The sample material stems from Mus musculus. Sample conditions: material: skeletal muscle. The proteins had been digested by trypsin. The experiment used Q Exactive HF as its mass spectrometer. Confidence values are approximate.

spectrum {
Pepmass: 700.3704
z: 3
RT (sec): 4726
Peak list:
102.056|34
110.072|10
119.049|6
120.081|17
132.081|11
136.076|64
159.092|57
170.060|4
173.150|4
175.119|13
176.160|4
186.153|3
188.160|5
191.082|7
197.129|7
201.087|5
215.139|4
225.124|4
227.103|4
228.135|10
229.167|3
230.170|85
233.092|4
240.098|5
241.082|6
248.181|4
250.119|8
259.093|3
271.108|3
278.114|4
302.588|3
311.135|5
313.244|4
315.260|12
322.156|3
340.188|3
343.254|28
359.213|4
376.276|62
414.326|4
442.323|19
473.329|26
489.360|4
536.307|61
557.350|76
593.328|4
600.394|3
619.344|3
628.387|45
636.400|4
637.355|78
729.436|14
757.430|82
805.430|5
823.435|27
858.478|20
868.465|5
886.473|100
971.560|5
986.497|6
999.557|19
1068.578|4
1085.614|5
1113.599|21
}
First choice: [TMT6plex]-LVDAEELNYWTC[Carbamidomethyl]K[TMT6plex]
Certainty: 99%
Could also be: none in contention
Calculated mass: 2098.0811 Da
Cleavages seen: 12 of 12
Protein: Long-chain-fatty-acid--CoA ligase 6 (Acsl6, Q91WC3)
Location: 491-503
Taxon: Mus musculus
Neutral mass: 2098.089 Da
Residues whose order the peaks leave open: none
Annotated peaks:
y1	376.28
y2	536.31
y3	637.36
y4	823.44
y5	986.50
b1	343.25
b2	442.32
b3	557.35
b4	628.39
b5	757.43
b6	886.47
b7	999.56
b8	1113.60
y3-H2O	619.34
y4-H2O	805.43
b6-H2O	868.47
a1	315.26
a2	414.33
a4	600.39
a5	729.44
a6	858.48
a7	971.56
int(AE)	201.09
int(LN)	228.14
int(EE-H2O)	241.08
int(NY-CO)	250.12
int(EE)	259.09
int(NY)	278.11
imm. E	102.06
imm. Y	136.08
imm. W	159.09
intact tag	230.17